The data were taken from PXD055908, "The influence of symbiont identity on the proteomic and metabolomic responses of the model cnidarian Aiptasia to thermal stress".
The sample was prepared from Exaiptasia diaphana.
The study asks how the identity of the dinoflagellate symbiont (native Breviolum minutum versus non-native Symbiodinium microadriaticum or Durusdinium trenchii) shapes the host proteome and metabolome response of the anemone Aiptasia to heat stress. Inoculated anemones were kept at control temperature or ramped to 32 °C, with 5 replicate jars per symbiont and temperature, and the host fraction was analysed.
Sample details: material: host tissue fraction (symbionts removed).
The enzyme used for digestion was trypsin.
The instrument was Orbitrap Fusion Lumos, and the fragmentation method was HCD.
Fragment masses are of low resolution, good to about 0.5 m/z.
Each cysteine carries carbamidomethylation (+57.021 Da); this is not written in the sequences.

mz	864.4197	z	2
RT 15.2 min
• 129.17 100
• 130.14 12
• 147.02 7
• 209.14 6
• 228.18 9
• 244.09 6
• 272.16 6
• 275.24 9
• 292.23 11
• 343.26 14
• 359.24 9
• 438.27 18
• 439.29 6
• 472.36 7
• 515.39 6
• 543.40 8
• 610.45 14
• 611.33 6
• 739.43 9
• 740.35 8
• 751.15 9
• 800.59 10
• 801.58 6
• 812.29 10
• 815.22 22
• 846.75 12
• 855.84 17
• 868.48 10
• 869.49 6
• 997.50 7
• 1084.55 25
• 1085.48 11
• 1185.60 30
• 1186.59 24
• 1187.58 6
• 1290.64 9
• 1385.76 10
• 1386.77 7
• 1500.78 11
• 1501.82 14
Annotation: y1-H2O (129.17); y10 (1185.60); y9 (1084.55); y10 iso1 (1186.59); y14(2+) (815.22); y3 (438.27); b3 (343.26); y5 (610.45); y9 iso1 (1085.48); y13 (1500.78); y12 (1385.76); y7 (868.48); y6 (739.43); b12 (1290.64); y2 (275.24); b2 (228.18); y13(2+) (751.15); b5 (543.40); y1 (147.02); y8 (997.50); y12 iso1 (1386.77); y3 iso1 (439.29); a5 (515.39); y7 iso1 (869.49); y5 iso1 (611.33)
Potential peptides:
- VKDSLTSEEEGDYKK [0.99]
Mods: none
Molecular formula: C73H118N18O30
Precursor mass error: -0.7 ppm
Share of listed intensity explained: 74%
Protein: Mesencephalic astrocyte-derived neurotrophic factor homolog (A0A913X2Y7)
Species: Exaiptasia diaphana
Precursor neutral mass: 1726.825 Da